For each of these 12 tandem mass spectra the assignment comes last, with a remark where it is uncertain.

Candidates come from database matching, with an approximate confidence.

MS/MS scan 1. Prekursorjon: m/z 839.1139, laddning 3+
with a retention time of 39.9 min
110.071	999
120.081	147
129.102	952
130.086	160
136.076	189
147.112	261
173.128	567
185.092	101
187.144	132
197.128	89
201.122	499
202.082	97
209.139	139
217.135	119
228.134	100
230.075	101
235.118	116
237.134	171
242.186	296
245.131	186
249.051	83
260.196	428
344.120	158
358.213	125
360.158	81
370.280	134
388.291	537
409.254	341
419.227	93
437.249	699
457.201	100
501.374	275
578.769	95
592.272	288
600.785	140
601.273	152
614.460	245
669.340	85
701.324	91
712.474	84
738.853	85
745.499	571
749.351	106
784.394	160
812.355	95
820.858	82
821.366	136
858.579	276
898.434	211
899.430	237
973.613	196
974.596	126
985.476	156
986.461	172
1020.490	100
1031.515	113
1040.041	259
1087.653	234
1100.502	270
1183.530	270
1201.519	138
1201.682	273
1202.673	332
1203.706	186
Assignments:
110.071: Imm-H
129.102: y1-H2O
130.086: y1-NH3
136.076: Imm-Y
147.112: y1
173.128: a2
185.092: internal PS
201.122: b2
202.082: internal NS
209.139: internal VH-CO
217.135: internal IM-CO
228.134: internal LN
230.075: internal ND
235.118: internal HP
237.134: internal VH
242.186: y2-H2O
245.131: internal IM
260.196: y2
344.120: internal NND
358.213: internal IML
360.158: internal DIM
370.280: y3-H2O
388.291: y3
409.254: a4
437.249: b4
457.201: internal LNND
501.374: y4
592.272: b11-H2O²⁺
601.273: b11²⁺
614.460: y5
745.499: y6
784.394: b7
820.858: b15-NH3²⁺
821.366: b15-NH3²⁺ isotope
858.579: y7
898.434: b8
899.430: b8 isotope
973.613: y8
985.476: b9
1031.515: y18-NH3²⁺
1040.041: y18²⁺
1087.653: y9
1100.502: b10
1183.530: b11-H2O
1201.682: y10
Proposed peptides:
1) SIVHPSYNSN[Deamidated]TLNNDIMLIKLK	tentative
2) SIVHPSYN[Deamidated]SNTLNNDIMLIKLK	speculative
3) SIVHPSYNSNTLN[Deamidated]NDIMLIKLK	speculative

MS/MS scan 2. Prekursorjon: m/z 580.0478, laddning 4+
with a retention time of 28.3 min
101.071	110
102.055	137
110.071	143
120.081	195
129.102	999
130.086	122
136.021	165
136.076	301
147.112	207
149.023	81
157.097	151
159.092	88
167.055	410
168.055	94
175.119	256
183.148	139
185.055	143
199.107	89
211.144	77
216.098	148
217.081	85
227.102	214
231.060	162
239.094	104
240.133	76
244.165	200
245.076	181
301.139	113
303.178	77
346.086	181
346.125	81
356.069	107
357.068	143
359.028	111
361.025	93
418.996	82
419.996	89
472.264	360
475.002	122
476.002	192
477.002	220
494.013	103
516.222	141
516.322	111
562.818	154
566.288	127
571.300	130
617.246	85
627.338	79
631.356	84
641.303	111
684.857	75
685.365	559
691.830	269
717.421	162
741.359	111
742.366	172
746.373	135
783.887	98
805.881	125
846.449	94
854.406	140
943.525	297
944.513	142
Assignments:
102.055: Imm-E
136.076: Imm-Y
157.097: a2
175.119: y1
240.133: b5-H2O²⁺
516.322: y4
641.303: y10²⁺
691.830: y11²⁺
741.359: y12²⁺
746.373: y6
805.881: y13²⁺
854.406: y14²⁺
Proposed peptides:
1) SPSKPLPEVTDEYKN[Deamidated]DVKNR	good
Share of listed intensity explained: 18%
Cleavages seen: 8 of 19

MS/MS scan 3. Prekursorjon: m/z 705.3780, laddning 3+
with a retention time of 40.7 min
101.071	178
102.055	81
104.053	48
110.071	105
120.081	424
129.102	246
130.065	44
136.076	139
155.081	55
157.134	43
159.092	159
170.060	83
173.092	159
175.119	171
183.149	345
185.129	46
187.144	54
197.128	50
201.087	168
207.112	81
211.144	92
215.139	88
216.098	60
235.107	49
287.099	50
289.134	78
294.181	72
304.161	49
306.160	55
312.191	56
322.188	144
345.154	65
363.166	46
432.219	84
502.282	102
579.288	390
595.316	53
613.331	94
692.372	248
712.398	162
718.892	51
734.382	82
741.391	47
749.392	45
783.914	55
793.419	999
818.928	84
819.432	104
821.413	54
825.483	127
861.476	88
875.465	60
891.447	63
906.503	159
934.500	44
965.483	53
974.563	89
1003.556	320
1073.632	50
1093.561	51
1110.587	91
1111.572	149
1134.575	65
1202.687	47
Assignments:
101.071: Imm-Q
102.055: Imm-E
120.081: Imm-F
173.092: a2
175.119: y1
183.149: internal PI-CO
187.144: internal IT-CO
197.128: internal IT-H2O
201.087: b2
211.144: internal PI
215.139: internal IT
287.099: internal N[Deamidated]GN
294.181: internal PIT-H2O
304.161: y2
312.191: internal PIT
432.219: y3
502.282: y8²⁺
579.288: y4
595.316: b6-H2O
613.331: b6
692.372: y5
712.398: b7
793.419: y6
825.483: b8
906.503: y7
1003.556: y8
1093.561: b11-H2O
1111.572: b11
Proposed peptides:
1) AENGKLVIN[Deamidated]GNPITIFQER	fair
2) AENGKLVINGN[Deamidated]PITIFQER	speculative

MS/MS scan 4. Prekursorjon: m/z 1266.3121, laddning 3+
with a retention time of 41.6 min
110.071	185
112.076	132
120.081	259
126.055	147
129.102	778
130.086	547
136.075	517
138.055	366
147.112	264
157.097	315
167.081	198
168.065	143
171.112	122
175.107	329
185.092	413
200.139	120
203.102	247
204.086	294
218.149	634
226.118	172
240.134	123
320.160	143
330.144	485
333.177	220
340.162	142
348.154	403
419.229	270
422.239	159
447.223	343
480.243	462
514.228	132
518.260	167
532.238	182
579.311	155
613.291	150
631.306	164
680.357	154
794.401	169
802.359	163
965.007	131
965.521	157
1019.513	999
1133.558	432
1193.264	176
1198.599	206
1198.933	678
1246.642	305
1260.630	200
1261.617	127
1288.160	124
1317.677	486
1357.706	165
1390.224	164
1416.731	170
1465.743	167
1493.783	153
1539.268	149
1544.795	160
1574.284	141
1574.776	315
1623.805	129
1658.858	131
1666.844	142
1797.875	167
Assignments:
120.081: Imm-F
129.102: y1-H2O
130.086: y1-NH3
136.075: Imm-Y
147.112: y1
171.112: internal VA
175.107: a2
185.092: b2-H2O
200.139: y2-H2O
203.102: b2
218.149: y2
226.118: internal PQ
320.160: internal AFT
330.144: internal PSY-H2O
333.177: y3
340.162: internal NPQ
348.154: internal PSY
419.229: internal VAFT
447.223: internal PSYV
480.243: y4
518.260: internal PSYVA
532.238: b5-H2O
579.311: y5
631.306: b6-H2O
680.357: y6
794.401: y7
965.007: y18²⁺
1019.513: y9
1133.558: y10
1246.642: y11
1317.677: y12
1416.731: y13
1544.795: y14
1574.284: y29²⁺
1574.776: y29²⁺ isotope
1658.858: y15
Proposed peptides:
1) TTPSYVAFTDTERLIGDAAKNQVALNPQNTVFDAK as its M+1 isotope	fair
2) TTPSYVAFTDTERLIGDAAKN[Deamidated]QVALNPQNTVFDAK	speculative

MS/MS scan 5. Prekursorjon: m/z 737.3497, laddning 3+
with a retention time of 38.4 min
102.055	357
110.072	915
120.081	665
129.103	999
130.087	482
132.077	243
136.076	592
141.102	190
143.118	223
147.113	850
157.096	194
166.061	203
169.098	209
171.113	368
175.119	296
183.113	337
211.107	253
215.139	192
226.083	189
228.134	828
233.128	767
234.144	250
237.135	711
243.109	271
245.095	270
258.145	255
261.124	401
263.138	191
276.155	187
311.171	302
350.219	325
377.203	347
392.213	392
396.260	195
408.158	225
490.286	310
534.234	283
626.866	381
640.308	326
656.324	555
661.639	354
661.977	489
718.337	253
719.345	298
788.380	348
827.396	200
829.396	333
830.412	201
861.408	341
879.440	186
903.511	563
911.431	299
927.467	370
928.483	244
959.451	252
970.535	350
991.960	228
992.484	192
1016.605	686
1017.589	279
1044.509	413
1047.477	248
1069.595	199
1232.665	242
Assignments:
102.055: Imm-E
120.081: Imm-F
129.103: y1-H2O
130.087: y1-NH3
136.076: Imm-Y
147.113: y1
237.135: y4-NH3²⁺
258.145: b2
311.171: y5²⁺
490.286: y4
718.337: b6-H2O
719.345: b6-H2O isotope
911.431: y15²⁺
1044.509: y8
Proposed peptides:
1) KEETFTPM[Oxidation]PSPYYMELTK as its M+2 isotope	tentative

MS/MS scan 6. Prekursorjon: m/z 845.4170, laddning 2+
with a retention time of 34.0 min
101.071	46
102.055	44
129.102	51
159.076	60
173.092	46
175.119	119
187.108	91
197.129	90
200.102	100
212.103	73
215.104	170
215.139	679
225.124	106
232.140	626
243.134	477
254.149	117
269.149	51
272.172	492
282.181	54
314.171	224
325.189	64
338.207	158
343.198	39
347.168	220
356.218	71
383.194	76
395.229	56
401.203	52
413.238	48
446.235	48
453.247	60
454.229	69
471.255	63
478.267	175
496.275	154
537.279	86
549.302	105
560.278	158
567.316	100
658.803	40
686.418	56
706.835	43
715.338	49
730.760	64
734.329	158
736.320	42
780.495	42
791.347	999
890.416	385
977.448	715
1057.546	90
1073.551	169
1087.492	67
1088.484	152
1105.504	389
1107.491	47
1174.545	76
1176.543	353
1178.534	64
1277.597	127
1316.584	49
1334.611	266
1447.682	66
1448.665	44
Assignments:
101.071: Imm-Q
102.055: a1
159.076: internal GT
173.092: internal TA
175.119: y1
187.108: internal SV
200.102: internal AQ
215.104: internal VD
215.139: a2
225.124: b2-H2O
232.140: y2
243.134: b2
338.207: b3-H2O
343.198: internal LGTA
347.168: y3
356.218: b3
395.229: b4-H2O
413.238: b4
446.235: y4
496.275: b5-H2O
560.278: y5
567.316: b6-H2O
658.803: y13-H2O²⁺
734.329: y6
791.347: y7
890.416: y8
977.448: y9
1087.492: y10-H2O
1088.484: y10-NH3
1105.504: y10
1176.543: y11
1277.597: y12
1334.611: y13
Proposed peptides:
1) EILGTAQSVGC[Propionamide]NVDGR	good
Share of listed intensity explained: 72%
Cleavages seen: 14 of 15

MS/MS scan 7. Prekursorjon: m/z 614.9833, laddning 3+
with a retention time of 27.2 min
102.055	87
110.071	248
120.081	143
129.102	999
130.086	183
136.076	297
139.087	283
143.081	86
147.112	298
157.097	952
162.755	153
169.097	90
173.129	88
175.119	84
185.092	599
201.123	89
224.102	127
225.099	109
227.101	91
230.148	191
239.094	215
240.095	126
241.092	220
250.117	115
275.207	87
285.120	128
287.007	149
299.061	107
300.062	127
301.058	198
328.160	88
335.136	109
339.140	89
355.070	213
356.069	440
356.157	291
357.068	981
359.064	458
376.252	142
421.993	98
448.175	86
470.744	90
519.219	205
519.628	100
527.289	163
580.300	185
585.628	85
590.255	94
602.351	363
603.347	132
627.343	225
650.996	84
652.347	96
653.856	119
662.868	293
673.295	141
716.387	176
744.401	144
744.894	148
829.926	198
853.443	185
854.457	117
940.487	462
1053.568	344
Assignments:
102.055: Imm-E
110.071: Imm-H
129.102: y1-H2O
130.086: y1-NH3
136.076: Imm-Y
147.112: y1
157.097: a2
173.129: internal TV-CO
185.092: b2
201.123: internal TV
224.102: b3-H2O
225.099: internal SH
227.101: internal PE
230.148: internal TK
275.207: y2
328.160: a4
335.136: internal GNY
339.140: internal SHN
356.157: b4
376.252: y3
470.744: y8²⁺
519.219: b5
527.289: y9²⁺
590.255: b6
602.351: y5
627.343: y11²⁺
653.856: y12-H2O²⁺
662.868: y12²⁺
673.295: b7-H2O
716.387: y6
744.401: y13²⁺
829.926: y15²⁺
853.443: y7
940.487: y8
1053.568: y9
Proposed peptides:
1) [Delta:H(2)C(2)]-ASGNYATVISHNPETKK	good
Share of listed intensity explained: 61%
Cleavages seen: 12 of 16

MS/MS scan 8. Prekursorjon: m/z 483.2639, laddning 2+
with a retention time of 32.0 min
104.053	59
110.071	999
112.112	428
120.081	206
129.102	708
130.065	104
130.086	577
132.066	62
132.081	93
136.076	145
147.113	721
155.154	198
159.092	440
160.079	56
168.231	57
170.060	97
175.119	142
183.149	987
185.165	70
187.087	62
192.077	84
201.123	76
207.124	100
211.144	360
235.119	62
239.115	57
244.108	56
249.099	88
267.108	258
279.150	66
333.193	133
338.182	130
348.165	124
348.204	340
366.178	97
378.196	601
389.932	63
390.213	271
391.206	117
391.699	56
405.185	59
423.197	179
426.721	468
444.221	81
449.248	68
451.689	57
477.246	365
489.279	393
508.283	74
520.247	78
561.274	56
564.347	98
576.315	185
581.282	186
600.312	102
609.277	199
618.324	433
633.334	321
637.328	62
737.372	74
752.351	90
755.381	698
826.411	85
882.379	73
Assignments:
110.071: Imm-H
112.112: a1
129.102: y1-H2O
130.086: y1-NH3
147.113: y1
159.092: Imm-W
183.149: a2
211.144: b2
239.115: internal HE-CO
244.108: internal GW
249.099: internal HE-H2O
267.108: internal HE
333.193: y2
348.165: internal HEV-H2O
348.204: b3
366.178: internal HEV
378.196: y6²⁺
390.213: y3
423.197: internal HEVG
449.248: a4
477.246: b4
489.279: y4
576.315: b5
600.312: y5-H2O
618.324: y5
633.334: b6
737.372: y6-H2O
755.381: y6
826.411: y7
Proposed peptides:
1) [Delta:H(2)C(2)]-LAHEVGWK	good
Share of listed intensity explained: 73%
Cleavages seen: 7 of 7

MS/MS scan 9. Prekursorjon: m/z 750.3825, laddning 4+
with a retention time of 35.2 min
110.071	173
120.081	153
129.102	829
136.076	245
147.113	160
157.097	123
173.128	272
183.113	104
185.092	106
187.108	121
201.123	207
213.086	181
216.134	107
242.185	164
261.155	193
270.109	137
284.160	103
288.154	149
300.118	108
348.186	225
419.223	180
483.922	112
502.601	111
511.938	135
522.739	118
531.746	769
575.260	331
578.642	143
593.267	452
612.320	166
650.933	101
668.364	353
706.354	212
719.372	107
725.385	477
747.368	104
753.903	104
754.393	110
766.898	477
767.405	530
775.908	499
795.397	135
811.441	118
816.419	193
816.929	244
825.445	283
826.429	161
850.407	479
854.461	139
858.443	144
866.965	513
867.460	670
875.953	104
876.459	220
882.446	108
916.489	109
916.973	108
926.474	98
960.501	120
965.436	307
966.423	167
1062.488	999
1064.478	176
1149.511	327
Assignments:
110.071: Imm-H
129.102: y1-H2O
136.076: Imm-Y
147.113: y1
157.097: internal SP-CO
173.128: internal TV-CO
183.113: internal TV-H2O
185.092: internal SP
187.108: y2-NH3
201.123: internal TV
213.086: internal PD
242.185: b2
261.155: y3
270.109: internal PDG
284.160: internal VSP
288.154: internal TVS
300.118: internal SPD
348.186: y4
419.223: y5
483.922: b13³⁺
522.739: y11-H2O²⁺
531.746: y11²⁺
575.260: y12²⁺
593.267: y6
668.364: b12²⁺
706.354: y7
725.385: b13²⁺
766.898: b14-H2O²⁺
767.405: b14-NH3²⁺
775.908: b14²⁺
816.929: b15-NH3²⁺
825.445: b15²⁺
850.407: y9
866.965: b16-H2O²⁺
867.460: b16-NH3²⁺
875.953: b16²⁺
916.489: b17-H2O²⁺
916.973: b17-NH3²⁺
960.501: b18-NH3²⁺
965.436: y10
1062.488: y11
1149.511: y12
Proposed peptides:
1) LKTNHIGHTGYLNTVTVSPDGSLC[Propionamide]ASGGK	fair

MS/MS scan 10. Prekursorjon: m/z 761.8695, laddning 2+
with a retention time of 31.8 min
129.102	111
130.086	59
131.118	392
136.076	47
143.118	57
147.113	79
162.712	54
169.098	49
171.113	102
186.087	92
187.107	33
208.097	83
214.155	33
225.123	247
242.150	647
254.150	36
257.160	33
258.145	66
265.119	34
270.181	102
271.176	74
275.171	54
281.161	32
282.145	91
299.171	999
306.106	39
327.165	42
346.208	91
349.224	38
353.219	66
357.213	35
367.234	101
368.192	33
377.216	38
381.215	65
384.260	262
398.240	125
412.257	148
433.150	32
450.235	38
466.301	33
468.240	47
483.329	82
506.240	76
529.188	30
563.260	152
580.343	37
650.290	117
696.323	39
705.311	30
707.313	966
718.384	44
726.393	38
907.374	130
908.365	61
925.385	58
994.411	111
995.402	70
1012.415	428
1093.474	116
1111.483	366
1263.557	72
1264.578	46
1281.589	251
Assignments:
129.102: y1-H2O
130.086: y1-NH3
143.118: internal GI-CO
147.113: y1
169.098: internal VS-H2O
171.113: internal GI
186.087: internal QG
187.107: internal VS
214.155: a2
225.123: b2-NH3
242.150: b2
257.160: y2-H2O
258.145: y2-NH3
270.181: internal GIV
271.176: a3
275.171: y2
281.161: b3-H2O
282.145: b3-NH3
299.171: b3
306.106: internal SW[Dioxidation]
346.208: y3
357.213: internal GIVS
384.260: a4
398.240: internal QGIV
412.257: b4
506.240: y4
563.260: y5
580.343: b6-H2O
650.290: y6
696.323: y13-H2O²⁺
707.313: y7
907.374: y8-H2O
925.385: y8
994.411: y9-H2O
1012.415: y9
1093.474: y10-H2O
1111.483: y10
1281.589: y12
Proposed peptides:
1) LQGIVSW[Dioxidation]GSGC[Carbamidomethyl]AQK	good
Share of listed intensity explained: 80%
Cleavages seen: 12 of 13

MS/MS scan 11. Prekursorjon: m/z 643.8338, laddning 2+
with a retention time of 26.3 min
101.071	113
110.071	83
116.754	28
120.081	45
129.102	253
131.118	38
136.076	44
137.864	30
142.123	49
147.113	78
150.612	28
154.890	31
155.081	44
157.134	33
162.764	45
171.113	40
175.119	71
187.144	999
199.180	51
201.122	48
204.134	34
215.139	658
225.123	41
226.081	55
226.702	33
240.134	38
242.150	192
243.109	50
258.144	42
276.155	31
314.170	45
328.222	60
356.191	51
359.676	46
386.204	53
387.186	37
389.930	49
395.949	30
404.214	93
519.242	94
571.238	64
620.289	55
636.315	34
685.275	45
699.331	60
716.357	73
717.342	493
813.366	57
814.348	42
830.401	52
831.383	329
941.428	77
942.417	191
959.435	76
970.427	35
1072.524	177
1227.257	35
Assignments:
101.071: Imm-Q
129.102: y1-H2O
147.113: y1
187.144: a2
215.139: b2
242.150: internal IQ
243.109: internal QN
258.144: y2-H2O
276.155: y2
328.222: b3
356.191: internal IQN
386.204: y3-H2O
387.186: y3-NH3
404.214: y3
519.242: y4
571.238: internal PTDQQ[Deamidated]
620.289: y5
699.331: y6-H2O
717.342: y6
813.366: y7-H2O
831.383: y7
941.428: y8-H2O
942.417: y8-NH3
959.435: y8
1072.524: y9
Proposed peptides:
1) TIIQNPTDQQ[Deamidated]K	good
Share of listed intensity explained: 76%
Cleavages seen: 9 of 10

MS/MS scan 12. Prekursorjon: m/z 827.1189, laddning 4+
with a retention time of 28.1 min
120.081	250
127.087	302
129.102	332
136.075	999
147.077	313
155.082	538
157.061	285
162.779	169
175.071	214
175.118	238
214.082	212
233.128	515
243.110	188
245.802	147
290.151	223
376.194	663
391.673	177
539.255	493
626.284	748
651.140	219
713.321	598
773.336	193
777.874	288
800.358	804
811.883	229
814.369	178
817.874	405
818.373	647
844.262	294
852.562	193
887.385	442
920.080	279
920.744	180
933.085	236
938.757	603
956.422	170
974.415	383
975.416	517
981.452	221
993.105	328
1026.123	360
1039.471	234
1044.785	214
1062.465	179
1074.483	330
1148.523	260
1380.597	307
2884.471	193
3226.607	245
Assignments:
120.081: Imm-F
127.087: internal GP-CO
136.075: Imm-Y
147.077: a2
155.082: internal GP
157.061: b2-H2O
175.071: b2
175.118: y1
214.082: b3-H2O
243.110: internal GGQ
376.194: y4
391.673: y8-H2O²⁺
539.255: y5
626.284: y6
713.321: y7
800.358: y8
887.385: y9
938.757: y29³⁺
974.415: y10
993.105: y30³⁺
1074.483: y22²⁺
Proposed peptides:
1) SSGPYGGGGQYFAKPRN[Deamidated]QGGYGGSSSSSSYGSGR	speculative
2) SSGPYGGGGQYFAKPR[Deamidated]NQGGYGGSSSSSSYGSGR	speculative
3) SSGPYGGGGQYFAKPRNQ[Deamidated]GGYGGSSSSSSYGSGR	speculative

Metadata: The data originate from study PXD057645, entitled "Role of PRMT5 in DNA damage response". In terms of species, the sample is from Homo sapiens. The study examines PRMT5, a symmetric arginine dimethyltransferase, and its interacting nuclear and mitochondrial proteins in human cells, and evaluates arginine methylation of these partners. Proteolysis was carried out with trypsin. Instrument = Orbitrap Exploris 240; fragmentation = HCD.